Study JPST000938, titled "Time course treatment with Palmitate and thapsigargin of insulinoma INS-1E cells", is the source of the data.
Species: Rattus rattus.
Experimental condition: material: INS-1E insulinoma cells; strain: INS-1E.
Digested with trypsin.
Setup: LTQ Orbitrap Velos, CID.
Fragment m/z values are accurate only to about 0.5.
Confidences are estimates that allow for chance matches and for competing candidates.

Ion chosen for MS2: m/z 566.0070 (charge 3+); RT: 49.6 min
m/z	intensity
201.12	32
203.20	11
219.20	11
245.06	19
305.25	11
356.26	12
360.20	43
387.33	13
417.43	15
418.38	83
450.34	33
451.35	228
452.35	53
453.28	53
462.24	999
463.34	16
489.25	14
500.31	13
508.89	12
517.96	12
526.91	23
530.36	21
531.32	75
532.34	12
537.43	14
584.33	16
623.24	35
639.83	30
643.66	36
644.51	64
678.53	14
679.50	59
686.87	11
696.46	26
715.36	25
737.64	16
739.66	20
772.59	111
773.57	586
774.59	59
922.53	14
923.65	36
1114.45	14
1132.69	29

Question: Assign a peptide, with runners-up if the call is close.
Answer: (+304.21)-IILEPM(+15.99)DLK(+304.21) (confident)

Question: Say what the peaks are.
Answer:
418.38: b1
451.35: y1
452.35: y1 13C
453.28: y5-H2O^2+
462.24: y5^2+
526.91: y6^2+
531.32: b2
532.34: b2 13C
639.83: y8^2+
644.51: b3
679.50: y3
773.57: b4
774.59: b4 13C
923.65: y5
1132.69: b7

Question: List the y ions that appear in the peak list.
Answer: y1, y3, y5, y6 and y8.

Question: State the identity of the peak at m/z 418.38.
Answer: Identity of m/z 418.38: b1 - the first residue (I), charge 1+.

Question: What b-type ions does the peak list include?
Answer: b1, b2, b3, b4 and b7.